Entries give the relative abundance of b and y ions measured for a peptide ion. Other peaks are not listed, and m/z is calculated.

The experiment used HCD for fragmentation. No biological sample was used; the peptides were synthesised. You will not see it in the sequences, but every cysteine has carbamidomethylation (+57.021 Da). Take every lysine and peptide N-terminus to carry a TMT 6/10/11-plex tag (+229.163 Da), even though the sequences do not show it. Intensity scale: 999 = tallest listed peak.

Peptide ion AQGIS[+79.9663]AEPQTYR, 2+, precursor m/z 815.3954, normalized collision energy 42
175.12 460 y1
301.21 589 b1
338.18 170 y2
429.27 400 b2
439.23 120 y3
486.29 430 b3
567.29 30 y4
599.37 160 b4
664.34 999 y5
793.38 30 y6
864.42 90 y7
966.45 20 b7

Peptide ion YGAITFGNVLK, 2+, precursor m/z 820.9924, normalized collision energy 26
376.28 999 y1
393.23 569 b1
450.26 200 b2
489.36 529 y2
521.29 679 b3
588.43 160 y3
634.38 889 b4
702.47 150 y4
735.42 470 b5
759.49 579 y5
882.49 310 b6
906.56 420 y6
939.51 120 b7
1007.61 789 y7
1053.56 170 b8
1120.69 270 y8
1152.63 280 b9
1191.73 90 y9
1248.75 340 y10
1265.71 300 b10

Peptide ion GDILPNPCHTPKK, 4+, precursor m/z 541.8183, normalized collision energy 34
356.90 90 y5^3+
376.28 110 y1
402.22 230 b2
410.25 60 y6^3+
415.80 549 y3^2+
442.60 430 y7^3+
466.32 420 y4^2+
512.96 160 y9^3+
515.30 679 b3
534.85 679 y5^2+
550.66 20 y10^3+
614.87 200 y6^2+
628.39 999 b4
663.39 849 y7^2+
667.84 20 b10^2+
720.41 80 y8^2+
768.94 110 y9^2+
830.59 90 y3
839.48 270 b6
931.63 30 y4
1096.57 20 b8

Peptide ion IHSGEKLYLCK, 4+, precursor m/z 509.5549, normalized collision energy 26
268.66 83 y2^2+
325.20 83 y3^2+
370.89 416 b6^3+
376.28 166 y1
377.21 83 b5^2+
408.59 999 b7^3+
462.94 666 b8^3+
463.27 583 y5^2+
480.31 83 b2
500.64 333 b9^3+
536.31 749 y2
555.84 83 b6^2+
612.38 166 b7^2+
649.39 583 y3
693.91 250 b8^2+
750.45 83 b9^2+
812.45 166 y4

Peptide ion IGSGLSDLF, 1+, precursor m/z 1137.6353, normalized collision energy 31
343.25 230 b1
400.28 100 b2
487.31 120 b3
544.33 200 b4
657.41 230 b5
744.45 130 b6
795.39 10 y8
859.47 999 b7
972.56 210 b8

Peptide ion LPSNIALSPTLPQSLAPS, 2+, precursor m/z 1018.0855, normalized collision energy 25
203.10 899 y2
274.14 240 y3
343.25 80 b1
474.26 30 y5
527.34 10 b3
641.38 20 b4
699.37 440 y7
754.47 110 b5
812.45 20 y8
825.50 240 b6
938.59 519 b7
1010.55 100 y10
1025.62 759 b8
1097.58 40 y11
1223.72 100 b10
1336.80 999 b11
1561.92 10 b13
1762.03 20 b15
1833.07 40 b16

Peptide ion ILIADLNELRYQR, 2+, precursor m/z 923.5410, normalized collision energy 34
175.12 300 y1
303.18 50 y2
343.25 999 b1
456.34 719 b2
466.24 130 y3
546.30 200 y8^2+
569.42 310 b3
622.34 30 y4
640.46 170 b4
690.92 30 b10^2+
695.88 50 y11^2+
735.43 130 y5
752.42 40 y12^2+
755.49 579 b5
836.49 60 b12^2+
868.57 80 b6
982.61 90 b7
1091.60 280 y8
1111.66 140 b8
1206.62 50 y9
1224.74 50 b9
1277.66 70 y10
1380.84 30 b10
1390.74 70 y11
1503.83 100 y12
1671.96 110 b12

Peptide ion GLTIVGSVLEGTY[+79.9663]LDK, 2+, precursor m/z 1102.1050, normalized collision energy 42
287.19 390 b1
376.28 839 y1
400.28 440 b2
491.30 170 y2
501.32 999 b3
604.39 140 y3
614.41 549 b4
713.48 290 b5
770.50 170 b6
847.42 40 y4
857.53 220 b7
948.46 30 y5
956.60 90 b8
1005.49 100 y6
1069.68 60 b9
1134.53 10 y7
1198.72 40 b10
1247.61 30 y8
1255.75 20 b11
1490.73 10 y11

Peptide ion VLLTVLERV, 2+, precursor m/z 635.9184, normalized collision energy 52
118.09 30 y1
274.19 270 y2
329.24 999 b1
403.23 50 y3
442.32 959 b2
516.31 120 y4
555.41 669 b3
615.38 20 y5
656.45 519 b4
716.43 30 y6
755.52 70 b5
829.51 20 y7
942.60 60 y8

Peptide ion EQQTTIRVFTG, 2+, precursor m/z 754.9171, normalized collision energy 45
177.09 270 y2
359.21 999 b1
487.27 899 b2
543.81 120 b7^2+
579.32 220 y5
615.33 719 b3
692.41 140 y6
716.38 460 b4
717.40 160 b10^2+
793.46 110 y7
817.43 500 b5
894.50 80 y8
930.51 170 b6
1150.62 90 y10

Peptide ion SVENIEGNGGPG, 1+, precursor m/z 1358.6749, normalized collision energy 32
173.09 70 y2
317.20 150 b1
416.27 220 b2
545.31 440 b3
659.36 999 b4
772.44 719 b5
814.37 30 y9
901.48 989 b6
958.50 300 b7
1072.55 589 b8
1129.57 360 b9
1186.59 509 b10

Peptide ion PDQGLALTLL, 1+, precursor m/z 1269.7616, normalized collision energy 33
442.25 839 b2
570.31 280 b3
627.33 320 b4
740.41 639 b5
811.45 999 b6
924.54 709 b7
1025.58 460 b8
1138.67 240 b9

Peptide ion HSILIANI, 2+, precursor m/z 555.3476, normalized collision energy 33
132.10 60 y1
246.14 300 y2
317.18 90 y3
340.72 859 b4^2+
367.23 80 b1
397.26 430 b5^2+
430.27 10 y4
432.78 230 b6^2+
454.26 130 b2
489.80 50 b7^2+
567.35 519 b3
680.43 999 b4
793.51 340 b5
864.55 240 b6
978.59 60 b7